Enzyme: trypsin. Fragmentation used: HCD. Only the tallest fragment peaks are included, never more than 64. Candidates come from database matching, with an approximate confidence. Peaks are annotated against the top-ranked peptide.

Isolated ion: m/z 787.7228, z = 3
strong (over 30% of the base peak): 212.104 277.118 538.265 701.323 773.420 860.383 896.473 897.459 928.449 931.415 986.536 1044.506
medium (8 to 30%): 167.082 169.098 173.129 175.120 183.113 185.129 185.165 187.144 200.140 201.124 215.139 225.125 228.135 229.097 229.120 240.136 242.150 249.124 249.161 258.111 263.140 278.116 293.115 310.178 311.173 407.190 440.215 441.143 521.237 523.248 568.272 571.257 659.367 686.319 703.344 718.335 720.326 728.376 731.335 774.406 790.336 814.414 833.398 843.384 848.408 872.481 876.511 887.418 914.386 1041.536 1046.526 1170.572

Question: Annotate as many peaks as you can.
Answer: 310.18 y2 +YK, 538.27 y4 +NN, 701.32 y5 +Y, 814.41 y6 +L, 928.45 y7 +N, 1041.54 y8 +L, 1170.57 y9 +E, 897.46 y14^2, 212.10 b2 +PN, 311.17 b3 +V, 440.22 b4 +E, 568.27 b5 +Q, 731.34 b6 +Y, 860.38 b7 +E, 931.42 b8 +A, 1044.51 b9 +I, 407.19 y3-17, 521.24 y4-17, 914.39 b8-17, 703.34 a6, 185.13 int. AI, 200.14 int. LN-28, 201.12 int. VE-28, 228.14 int. LN, 229.12 int. VE, 249.12 int. FE-28, 258.11 int. EQ, 277.12 int. FE, 278.12 int. YN, 293.12 int. YE

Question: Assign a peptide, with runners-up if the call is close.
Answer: PNVEQYEAIFELNLYNNYK, probability 0.99

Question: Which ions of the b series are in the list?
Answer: b2, b3, b4, b5, b6, b7, b8 and b9.

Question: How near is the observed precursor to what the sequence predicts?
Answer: The deviation from the calculated m/z of 787.7181 is +6.0 ppm.